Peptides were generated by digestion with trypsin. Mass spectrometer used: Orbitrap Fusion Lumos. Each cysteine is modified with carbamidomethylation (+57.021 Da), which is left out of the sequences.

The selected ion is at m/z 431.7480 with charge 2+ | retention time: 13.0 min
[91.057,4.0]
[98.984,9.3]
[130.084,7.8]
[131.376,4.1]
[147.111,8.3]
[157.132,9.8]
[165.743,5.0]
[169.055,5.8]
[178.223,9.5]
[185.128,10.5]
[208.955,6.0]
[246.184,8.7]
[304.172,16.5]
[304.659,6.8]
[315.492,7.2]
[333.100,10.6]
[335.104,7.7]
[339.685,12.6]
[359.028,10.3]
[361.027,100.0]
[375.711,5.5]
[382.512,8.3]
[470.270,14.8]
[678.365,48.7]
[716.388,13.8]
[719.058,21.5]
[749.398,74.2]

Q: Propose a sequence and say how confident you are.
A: IAAHSHVK
Chance of being right: 99%
Alternatives: none close

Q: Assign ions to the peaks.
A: 147.111 = y1 +K, 246.184 = y2 +V, 470.270 = y4 +SH, 304.172 = y5++ +H, 678.365 = y6 +A, 339.685 = y6++, 749.398 = y7 +A, 185.128 = b2 +IA, 716.388 = b7, 130.084 = y1-NH3, 157.132 = a2

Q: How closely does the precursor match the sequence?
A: Theoretical m/z = 431.7483, thus error = -0.7 ppm.

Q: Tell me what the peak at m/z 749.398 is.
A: Peak m/z 749.398 -> y7: the last 7 residues (AAHSHVK), charge 1+.